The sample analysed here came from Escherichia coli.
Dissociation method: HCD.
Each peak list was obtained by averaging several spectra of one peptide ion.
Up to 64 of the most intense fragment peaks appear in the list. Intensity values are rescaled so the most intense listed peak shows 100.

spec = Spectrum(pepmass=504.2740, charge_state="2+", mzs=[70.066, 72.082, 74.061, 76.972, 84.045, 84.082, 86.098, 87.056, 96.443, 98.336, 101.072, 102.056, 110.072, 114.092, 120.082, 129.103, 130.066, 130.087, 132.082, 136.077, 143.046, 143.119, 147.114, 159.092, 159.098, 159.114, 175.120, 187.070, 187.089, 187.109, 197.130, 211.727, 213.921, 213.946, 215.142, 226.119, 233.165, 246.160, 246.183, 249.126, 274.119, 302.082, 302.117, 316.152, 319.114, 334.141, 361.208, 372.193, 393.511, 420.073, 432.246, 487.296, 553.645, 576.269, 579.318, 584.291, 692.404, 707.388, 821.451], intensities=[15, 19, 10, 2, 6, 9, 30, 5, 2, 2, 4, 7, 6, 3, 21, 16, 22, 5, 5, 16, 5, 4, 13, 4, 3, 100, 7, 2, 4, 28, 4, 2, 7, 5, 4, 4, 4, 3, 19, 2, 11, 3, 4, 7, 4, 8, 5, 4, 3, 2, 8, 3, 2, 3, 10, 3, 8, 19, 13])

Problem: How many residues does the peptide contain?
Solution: Its length is 9 residues.

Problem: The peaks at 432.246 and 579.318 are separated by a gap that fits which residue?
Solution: The observed gap, 147.072, agrees with the residue mass of phenylalanine (F), 147.068.

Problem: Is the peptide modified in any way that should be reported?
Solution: No reportable modification.

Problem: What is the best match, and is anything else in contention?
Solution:
1) SVELFADVK, probability 0.99

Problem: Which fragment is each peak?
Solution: 72.08 = Imm-V; 84.05 = Imm-E-H2O; 84.08 = Imm-K-NH3; 86.10 = Imm-L/I; 102.06 = Imm-E; 120.08 = Imm-F; 129.10 = y1-H2O; 130.09 = y1-NH3; 147.11 = y1; 159.11 = a2; 187.07 = internal AD; 187.11 = b2; 246.18 = y2; 316.15 = b3; 334.14 = internal FAD; 361.21 = y3; 432.25 = y4; 579.32 = y5; 692.40 = y6; 821.45 = y7

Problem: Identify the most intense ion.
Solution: The signal at m/z 159.114 is annotated a2: the first 2 residues (SV), charge 1+, minus CO.

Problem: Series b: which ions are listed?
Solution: b2 and b3.

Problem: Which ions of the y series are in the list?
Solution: y1, y2, y3, y4, y5, y6 and y7.

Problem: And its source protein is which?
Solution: Large ribosomal subunit protein uL3 (rplC, P60438), residues 97 to 105.